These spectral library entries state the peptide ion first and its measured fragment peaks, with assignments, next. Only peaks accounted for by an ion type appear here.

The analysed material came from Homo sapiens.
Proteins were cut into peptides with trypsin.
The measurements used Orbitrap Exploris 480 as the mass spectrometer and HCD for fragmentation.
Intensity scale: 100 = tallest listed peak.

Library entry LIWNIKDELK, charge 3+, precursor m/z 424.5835
129.102 61 y(1)-H2O
130.086 34 y(1)-NH3
147.113 56 y(1)
159.092 99 imm W
199.180 100 a(2)
260.197 34 y(2)
272.175 16 internal-IW-CO
300.170 12 internal-IW
301.129 31 internal-WN
389.240 9 y(3)
414.214 13 internal-IWN
430.248 9 y(7)++
486.257 7 y(4)-H2O
504.266 25 y(4)
514.774 16 y(8)-NH3++
523.287 56 y(8)++
579.831 16 y(9)++
632.361 33 y(5)
745.447 33 y(6)
842.461 14 y(7)-NH3
859.487 52 y(7)
1045.571 13 y(8)
Estimated probability: 0.99